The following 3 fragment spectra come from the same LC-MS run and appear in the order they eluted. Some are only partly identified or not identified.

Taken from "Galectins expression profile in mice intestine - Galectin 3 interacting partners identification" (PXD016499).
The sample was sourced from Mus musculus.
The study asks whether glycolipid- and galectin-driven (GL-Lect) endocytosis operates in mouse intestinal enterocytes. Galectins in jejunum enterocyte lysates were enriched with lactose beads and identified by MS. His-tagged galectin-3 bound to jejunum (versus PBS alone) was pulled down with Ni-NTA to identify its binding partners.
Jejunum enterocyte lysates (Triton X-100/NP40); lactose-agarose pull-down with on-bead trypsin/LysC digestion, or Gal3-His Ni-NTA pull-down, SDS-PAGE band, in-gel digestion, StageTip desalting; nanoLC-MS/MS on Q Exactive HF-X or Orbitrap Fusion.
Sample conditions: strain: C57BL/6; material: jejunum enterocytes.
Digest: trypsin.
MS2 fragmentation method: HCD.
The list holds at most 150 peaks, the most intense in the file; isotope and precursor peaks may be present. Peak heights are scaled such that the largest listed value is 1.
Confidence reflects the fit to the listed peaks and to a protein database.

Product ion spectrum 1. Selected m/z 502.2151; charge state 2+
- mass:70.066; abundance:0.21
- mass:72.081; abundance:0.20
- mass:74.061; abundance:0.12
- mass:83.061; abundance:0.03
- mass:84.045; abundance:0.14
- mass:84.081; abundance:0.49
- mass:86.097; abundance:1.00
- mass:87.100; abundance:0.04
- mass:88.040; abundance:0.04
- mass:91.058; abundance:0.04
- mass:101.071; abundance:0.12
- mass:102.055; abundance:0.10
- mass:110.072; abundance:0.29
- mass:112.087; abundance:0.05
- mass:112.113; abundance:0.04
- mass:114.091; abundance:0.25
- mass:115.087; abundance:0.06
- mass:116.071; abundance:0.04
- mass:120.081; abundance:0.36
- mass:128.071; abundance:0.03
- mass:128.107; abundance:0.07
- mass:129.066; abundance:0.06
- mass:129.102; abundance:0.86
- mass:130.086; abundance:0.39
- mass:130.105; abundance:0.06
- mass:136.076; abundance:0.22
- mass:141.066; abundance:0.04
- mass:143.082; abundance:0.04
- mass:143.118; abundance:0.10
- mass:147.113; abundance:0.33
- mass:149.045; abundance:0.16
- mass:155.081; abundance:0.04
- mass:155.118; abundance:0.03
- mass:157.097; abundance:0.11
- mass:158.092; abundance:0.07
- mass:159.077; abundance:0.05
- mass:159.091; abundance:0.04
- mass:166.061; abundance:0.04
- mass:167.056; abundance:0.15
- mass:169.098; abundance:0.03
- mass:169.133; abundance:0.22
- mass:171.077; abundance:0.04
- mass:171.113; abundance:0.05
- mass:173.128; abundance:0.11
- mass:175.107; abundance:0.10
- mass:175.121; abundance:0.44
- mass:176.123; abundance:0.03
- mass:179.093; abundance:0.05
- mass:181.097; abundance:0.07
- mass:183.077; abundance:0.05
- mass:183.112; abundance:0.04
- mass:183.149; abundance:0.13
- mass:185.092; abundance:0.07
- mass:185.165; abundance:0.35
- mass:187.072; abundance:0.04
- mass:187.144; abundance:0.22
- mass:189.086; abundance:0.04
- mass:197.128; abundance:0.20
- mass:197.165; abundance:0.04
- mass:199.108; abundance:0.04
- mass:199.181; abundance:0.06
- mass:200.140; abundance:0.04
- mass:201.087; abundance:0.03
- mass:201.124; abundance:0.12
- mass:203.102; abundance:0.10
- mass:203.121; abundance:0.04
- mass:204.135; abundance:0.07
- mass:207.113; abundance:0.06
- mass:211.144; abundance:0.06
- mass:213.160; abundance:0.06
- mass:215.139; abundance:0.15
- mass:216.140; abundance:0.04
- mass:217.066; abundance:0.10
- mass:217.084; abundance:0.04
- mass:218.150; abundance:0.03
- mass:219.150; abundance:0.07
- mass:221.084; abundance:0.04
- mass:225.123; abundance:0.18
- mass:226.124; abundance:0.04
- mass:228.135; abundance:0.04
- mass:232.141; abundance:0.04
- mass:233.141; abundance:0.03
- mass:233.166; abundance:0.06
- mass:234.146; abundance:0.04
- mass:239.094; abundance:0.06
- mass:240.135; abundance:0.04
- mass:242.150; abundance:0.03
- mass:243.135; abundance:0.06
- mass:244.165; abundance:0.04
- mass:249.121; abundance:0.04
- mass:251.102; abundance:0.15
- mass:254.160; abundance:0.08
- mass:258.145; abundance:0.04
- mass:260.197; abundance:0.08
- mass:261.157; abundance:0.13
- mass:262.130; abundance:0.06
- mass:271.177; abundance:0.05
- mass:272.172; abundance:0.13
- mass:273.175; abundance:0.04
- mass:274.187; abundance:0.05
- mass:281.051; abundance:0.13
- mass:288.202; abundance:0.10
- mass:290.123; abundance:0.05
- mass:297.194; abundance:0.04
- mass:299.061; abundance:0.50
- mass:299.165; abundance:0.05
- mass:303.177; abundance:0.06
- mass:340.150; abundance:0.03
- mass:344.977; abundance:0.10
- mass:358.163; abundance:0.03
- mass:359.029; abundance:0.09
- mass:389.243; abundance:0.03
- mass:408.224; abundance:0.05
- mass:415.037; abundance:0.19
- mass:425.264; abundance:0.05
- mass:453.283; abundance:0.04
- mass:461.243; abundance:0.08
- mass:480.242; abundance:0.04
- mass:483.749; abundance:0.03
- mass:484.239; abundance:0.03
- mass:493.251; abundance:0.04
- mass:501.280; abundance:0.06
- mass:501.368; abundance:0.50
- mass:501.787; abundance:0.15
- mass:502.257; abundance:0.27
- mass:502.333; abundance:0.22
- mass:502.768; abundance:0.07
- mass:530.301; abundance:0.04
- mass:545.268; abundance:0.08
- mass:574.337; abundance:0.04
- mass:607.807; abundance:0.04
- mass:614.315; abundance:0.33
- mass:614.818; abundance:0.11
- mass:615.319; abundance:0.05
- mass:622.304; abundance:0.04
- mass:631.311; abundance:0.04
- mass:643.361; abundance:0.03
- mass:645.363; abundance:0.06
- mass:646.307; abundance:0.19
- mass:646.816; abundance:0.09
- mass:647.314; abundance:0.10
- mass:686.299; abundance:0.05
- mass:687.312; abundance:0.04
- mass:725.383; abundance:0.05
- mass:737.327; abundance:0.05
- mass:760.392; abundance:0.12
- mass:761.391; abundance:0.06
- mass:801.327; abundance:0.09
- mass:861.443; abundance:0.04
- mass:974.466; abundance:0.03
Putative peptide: TTDM[Oxidation]MFGGK
Est. probability: 50%
Other candidates: TTDMM[Oxidation]FGGK (confidence 40%)
Protein's organism: Mus musculus
Peaks accounted for (top candidate):
a(1): 74.061
imm. K-NH3: 84.081
imm. D: 88.040
imm. F: 120.081
y(1)-H2O: 129.102
y(1)-NH3: 130.086
y(1)-H2O 13C: 130.105
y(1): 147.113
a(2): 175.107
b(2)-H2O: 185.092
b(2): 203.102
y(2): 204.135
y(3): 261.157
y(4): 408.224
y(6)-CH4SO: 622.304
y(6): 686.299
y(7)-CH4SO: 737.327
y(7): 801.327

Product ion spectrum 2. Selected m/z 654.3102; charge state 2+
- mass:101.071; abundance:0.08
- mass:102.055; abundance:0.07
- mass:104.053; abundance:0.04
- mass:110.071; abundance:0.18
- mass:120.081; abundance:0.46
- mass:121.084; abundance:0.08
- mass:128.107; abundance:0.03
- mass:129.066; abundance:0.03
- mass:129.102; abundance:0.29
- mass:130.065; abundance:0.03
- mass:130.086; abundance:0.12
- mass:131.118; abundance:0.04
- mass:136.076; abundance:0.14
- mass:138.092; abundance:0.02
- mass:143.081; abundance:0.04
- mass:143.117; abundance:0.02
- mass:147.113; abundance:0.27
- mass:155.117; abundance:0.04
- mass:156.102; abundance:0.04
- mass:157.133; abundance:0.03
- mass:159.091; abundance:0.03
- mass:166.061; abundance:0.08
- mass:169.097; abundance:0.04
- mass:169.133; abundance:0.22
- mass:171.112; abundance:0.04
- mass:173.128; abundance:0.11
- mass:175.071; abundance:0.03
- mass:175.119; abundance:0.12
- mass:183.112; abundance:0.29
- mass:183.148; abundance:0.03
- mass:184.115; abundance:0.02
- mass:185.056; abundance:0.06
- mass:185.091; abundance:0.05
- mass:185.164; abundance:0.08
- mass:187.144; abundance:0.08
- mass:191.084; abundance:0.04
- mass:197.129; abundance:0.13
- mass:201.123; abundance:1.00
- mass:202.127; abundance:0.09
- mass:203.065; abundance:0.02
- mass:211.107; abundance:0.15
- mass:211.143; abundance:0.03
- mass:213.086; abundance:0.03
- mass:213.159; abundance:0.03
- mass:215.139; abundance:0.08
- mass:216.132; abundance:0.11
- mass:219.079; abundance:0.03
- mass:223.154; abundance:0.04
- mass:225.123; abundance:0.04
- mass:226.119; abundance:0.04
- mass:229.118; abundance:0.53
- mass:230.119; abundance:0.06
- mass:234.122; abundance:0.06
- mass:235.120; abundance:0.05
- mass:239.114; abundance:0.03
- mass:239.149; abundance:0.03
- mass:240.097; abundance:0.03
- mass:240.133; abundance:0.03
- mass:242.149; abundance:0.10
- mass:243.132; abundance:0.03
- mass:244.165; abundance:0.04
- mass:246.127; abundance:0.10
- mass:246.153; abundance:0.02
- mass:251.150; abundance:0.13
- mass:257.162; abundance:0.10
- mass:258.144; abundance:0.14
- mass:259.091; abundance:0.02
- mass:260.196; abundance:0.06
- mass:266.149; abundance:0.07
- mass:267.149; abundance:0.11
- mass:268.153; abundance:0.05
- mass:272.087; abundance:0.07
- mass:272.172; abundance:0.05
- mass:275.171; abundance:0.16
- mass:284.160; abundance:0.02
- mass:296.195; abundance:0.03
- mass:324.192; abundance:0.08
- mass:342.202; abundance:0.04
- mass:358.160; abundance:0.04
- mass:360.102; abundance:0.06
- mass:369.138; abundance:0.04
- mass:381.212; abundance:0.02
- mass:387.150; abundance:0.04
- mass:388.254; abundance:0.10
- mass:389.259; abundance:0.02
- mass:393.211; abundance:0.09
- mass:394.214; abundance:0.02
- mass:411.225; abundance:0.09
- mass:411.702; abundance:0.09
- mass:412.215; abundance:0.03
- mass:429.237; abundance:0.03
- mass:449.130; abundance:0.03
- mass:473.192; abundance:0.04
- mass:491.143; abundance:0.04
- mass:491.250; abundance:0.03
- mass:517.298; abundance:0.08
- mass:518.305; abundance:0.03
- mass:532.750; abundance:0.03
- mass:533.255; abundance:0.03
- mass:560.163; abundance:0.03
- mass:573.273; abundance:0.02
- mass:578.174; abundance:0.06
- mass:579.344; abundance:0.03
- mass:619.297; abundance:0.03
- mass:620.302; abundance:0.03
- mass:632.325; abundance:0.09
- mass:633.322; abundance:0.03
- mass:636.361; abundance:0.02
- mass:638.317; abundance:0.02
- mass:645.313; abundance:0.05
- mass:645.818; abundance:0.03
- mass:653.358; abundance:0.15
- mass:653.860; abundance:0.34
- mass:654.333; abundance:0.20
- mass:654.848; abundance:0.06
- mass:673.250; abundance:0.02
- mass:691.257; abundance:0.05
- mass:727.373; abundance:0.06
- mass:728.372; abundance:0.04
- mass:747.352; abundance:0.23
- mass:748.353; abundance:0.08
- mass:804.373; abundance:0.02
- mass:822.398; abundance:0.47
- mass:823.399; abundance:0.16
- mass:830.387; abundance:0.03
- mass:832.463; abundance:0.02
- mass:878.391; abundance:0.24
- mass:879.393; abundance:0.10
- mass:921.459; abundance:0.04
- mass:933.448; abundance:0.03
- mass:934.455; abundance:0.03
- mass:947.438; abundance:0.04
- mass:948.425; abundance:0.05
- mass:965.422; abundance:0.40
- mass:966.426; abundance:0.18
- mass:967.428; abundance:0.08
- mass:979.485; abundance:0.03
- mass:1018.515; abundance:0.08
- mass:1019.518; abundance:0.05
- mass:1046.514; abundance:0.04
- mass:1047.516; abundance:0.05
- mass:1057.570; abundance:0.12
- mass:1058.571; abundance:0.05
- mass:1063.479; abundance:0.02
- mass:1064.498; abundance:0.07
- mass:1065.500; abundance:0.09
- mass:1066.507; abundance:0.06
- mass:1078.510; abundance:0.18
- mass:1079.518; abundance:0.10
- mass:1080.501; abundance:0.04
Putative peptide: EVLSMDDEIQK picked at isotope +1
Est. probability: 90%
Chemical formula: C54H91N13O22S
Peaks accounted for:
imm. Q: 101.071
a(1): 102.055
imm. M: 104.053
y(1)-H2O: 129.102
y(1)-NH3: 130.086
y(1): 147.113
a(2): 201.123
a(2) 13C: 202.127
b(2)-H2O: 211.107
b(2): 229.118
b(2) 13C: 230.119
y(2)-H2O: 257.162
y(2)-NH3: 258.144
y(2): 275.171
b(3)-H2O: 324.192
b(3): 342.202
int. DEI: 358.160
int. DDE: 360.102
y(3): 388.254
y(3) 13C: 389.259
b(4)-H2O: 411.225
b(4): 429.237
int. SMDD: 449.130
int. MDDE: 491.143
y(4): 517.298
y(4) 13C: 518.305
y(5): 632.325
y(5) 13C: 633.322
y(6): 747.352
y(6) 13C: 748.353
y(7): 878.391
y(7) 13C: 879.393
y(8): 965.422
y(8) 13C: 966.426
y(8) 13C2: 967.428
y(9): 1078.510
y(9) 13C: 1079.518

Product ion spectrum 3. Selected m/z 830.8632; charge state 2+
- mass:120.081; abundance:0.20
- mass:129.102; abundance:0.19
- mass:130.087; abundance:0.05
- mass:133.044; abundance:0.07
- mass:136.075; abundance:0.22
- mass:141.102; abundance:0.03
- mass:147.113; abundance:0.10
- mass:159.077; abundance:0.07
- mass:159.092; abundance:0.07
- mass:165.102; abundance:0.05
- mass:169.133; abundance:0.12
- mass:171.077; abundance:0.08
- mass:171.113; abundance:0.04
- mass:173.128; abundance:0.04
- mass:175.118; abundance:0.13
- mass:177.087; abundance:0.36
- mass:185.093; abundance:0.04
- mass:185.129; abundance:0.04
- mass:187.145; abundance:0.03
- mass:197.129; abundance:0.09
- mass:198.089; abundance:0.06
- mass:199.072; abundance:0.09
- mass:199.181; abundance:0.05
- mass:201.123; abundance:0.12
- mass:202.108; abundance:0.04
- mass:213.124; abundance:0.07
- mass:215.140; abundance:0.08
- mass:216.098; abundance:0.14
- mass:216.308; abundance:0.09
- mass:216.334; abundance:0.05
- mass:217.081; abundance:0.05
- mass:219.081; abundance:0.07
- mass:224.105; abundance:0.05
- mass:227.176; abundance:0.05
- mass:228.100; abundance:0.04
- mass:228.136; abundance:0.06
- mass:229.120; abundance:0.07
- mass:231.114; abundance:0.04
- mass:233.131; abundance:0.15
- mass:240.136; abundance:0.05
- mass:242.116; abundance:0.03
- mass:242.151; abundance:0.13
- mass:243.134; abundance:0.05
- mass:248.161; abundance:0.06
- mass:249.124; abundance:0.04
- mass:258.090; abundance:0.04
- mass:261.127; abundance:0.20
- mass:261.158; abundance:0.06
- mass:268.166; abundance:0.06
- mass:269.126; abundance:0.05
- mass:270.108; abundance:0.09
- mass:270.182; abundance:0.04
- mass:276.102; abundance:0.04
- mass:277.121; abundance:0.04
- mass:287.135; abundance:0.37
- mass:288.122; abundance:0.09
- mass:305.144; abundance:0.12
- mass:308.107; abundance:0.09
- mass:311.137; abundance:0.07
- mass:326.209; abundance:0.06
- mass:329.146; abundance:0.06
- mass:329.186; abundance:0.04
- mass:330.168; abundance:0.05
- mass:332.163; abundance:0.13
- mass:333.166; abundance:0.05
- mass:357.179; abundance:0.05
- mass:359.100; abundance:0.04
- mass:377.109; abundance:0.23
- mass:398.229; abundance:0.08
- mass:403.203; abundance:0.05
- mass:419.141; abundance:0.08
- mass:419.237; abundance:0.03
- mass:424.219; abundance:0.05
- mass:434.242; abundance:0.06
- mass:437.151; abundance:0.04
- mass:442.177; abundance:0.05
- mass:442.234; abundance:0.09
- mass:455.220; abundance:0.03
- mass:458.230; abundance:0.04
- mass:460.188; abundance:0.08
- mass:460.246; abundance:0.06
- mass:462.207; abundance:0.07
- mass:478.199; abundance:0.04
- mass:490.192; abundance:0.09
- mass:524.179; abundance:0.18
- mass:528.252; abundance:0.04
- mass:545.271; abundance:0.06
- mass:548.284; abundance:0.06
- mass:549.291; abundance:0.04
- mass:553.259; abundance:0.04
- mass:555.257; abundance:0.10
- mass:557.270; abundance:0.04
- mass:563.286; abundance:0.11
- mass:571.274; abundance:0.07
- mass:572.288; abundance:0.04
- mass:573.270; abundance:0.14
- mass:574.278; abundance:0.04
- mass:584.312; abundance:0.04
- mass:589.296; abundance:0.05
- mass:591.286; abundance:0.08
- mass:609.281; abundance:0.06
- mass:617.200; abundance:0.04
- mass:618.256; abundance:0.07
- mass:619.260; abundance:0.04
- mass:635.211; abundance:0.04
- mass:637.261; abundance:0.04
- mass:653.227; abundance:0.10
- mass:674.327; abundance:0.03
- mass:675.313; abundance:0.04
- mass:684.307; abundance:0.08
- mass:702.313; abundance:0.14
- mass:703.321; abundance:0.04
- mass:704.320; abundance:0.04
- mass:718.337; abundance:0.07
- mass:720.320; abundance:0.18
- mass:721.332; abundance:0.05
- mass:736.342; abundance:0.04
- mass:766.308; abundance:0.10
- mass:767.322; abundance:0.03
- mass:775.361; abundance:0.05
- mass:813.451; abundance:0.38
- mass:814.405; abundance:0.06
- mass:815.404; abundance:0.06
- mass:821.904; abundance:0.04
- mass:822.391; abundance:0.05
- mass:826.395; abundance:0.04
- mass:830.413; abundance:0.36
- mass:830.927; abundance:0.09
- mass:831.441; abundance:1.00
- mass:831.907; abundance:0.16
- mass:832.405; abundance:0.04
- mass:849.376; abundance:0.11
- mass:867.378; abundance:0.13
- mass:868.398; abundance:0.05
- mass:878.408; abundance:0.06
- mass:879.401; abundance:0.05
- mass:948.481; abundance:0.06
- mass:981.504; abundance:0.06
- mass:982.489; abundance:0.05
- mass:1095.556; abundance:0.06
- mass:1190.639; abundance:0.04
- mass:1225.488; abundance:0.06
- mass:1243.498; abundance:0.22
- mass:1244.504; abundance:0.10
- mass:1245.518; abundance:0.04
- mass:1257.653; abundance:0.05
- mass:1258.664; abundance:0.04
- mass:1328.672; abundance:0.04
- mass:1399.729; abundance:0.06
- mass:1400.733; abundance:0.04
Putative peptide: MSGTTLEFC[Carbamidomethyl]TDIQSA
Est. probability: 99%
Chemical formula: C68H109N17O27S2
Precursor error: -0.1 ppm
Protein's organism: Mus musculus
Peaks accounted for:
imm. F: 120.081
imm. C(cam): 133.044
y(2)-H2O: 159.077
y(2): 177.087
b(2): 219.081
b(3)-H2O: 258.090
b(3): 276.102
y(3)-H2O: 287.135
y(3)-NH3: 288.122
y(3): 305.144
int. TDI: 330.168
int. DIQ: 357.179
int. C[Carbamidomethyl]TD-H2O: 359.100
int. C[Carbamidomethyl]TD: 377.109
int. EFC[Carbamidomethyl]-H2O: 419.141
int. EFC[Carbamidomethyl]: 437.151
b(5)-H2O: 460.188
b(5): 478.199
int. FC[Carbamidomethyl]TD: 524.179
a(6): 563.286
b(6)-H2O: 573.270
b(6)-H2O 13C: 574.278
b(6): 591.286
b(7)-H2O: 702.313
b(7)-H2O 13C: 703.321
b(7): 720.320
b(8)-H2O: 849.376
b(8): 867.378
b(11)-H2O: 1225.488
b(11): 1243.498
b(11) 13C: 1244.504
b(11) 13C2: 1245.518